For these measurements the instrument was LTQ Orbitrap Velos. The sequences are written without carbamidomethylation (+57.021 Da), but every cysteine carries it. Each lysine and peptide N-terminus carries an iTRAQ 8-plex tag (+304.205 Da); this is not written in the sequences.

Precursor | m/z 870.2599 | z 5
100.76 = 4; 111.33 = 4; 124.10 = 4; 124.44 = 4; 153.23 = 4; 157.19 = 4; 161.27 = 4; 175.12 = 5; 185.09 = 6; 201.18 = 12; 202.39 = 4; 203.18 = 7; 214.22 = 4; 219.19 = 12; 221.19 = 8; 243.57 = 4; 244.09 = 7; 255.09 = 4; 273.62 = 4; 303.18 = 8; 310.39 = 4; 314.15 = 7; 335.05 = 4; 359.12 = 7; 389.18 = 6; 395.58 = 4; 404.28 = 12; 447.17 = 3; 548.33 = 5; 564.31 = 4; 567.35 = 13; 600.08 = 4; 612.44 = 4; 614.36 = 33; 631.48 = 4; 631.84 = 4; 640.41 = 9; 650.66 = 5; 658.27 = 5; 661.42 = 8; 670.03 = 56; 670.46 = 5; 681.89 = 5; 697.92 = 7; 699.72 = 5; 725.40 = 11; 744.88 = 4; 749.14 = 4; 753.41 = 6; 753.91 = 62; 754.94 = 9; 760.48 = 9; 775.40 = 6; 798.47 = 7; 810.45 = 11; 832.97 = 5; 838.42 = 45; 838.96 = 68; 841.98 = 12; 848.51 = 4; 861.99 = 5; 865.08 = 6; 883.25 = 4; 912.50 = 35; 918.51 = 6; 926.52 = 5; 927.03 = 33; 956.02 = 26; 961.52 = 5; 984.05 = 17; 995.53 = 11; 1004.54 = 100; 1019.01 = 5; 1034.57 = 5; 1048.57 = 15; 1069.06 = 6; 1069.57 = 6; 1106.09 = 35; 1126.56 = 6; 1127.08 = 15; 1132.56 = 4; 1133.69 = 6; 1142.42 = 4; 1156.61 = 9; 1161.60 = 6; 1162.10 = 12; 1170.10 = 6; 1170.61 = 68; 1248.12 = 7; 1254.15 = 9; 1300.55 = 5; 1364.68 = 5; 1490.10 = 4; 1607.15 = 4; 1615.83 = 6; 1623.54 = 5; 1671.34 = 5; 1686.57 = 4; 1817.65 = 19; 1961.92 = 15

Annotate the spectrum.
{"175.12": "y1+ +R", "303.18": "y3+ +AG", "614.36": "y6+ +PTI", "1133.69": "y8+ +SK", "567.35": "y8++", "681.89": "y10++ +ND", "725.40": "y11++ +S", "753.91": "y12++ +G", "810.45": "y13++ +L", "838.96": "y14++ +G", "912.50": "y15++ +F", "956.02": "y16++ +S", "1004.54": "y17++ +P", "670.03": "y17+++", "1069.06": "y18++ +E", "1126.56": "y19++ +D", "1248.12": "y21++ +NE", "404.28": "b1+ +V", "548.33": "b3+ +GS", "661.42": "b4+ +I", "760.48": "b5+ +V", "640.41": "b7++ +SK", "697.92": "b8++ +D", "754.94": "b9++ +N", "798.47": "b10++ +S", "841.98": "b11++ +S", "927.03": "b13++ +GI", "984.05": "b14++ +N", "1048.57": "b15++ +E", "1106.09": "b16++ +D", "1170.61": "b17++ +E", "1364.68": "b21++", "995.53": "y17-H2O++", "832.97": "b11-H2O++", "918.51": "b13-NH3++", "1161.60": "b17-H2O++", "1162.10": "b17-NH3++", "1254.15": "b19-NH3++", "185.09": "int PS", "244.09": "int NE", "359.12": "int NED", "389.18": "int PSFG", "1069.57": "y18++ iso1", "1127.08": "y19++ iso1"}

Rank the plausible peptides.
1) VGSIVSKDNSSGINEDEPSFGLGSNDSKPTIAGR, very high

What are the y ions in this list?
y1, y3, y6, y8, y10, y11, y12, y13, y14, y15, y16, y17, y18, y19 and y21.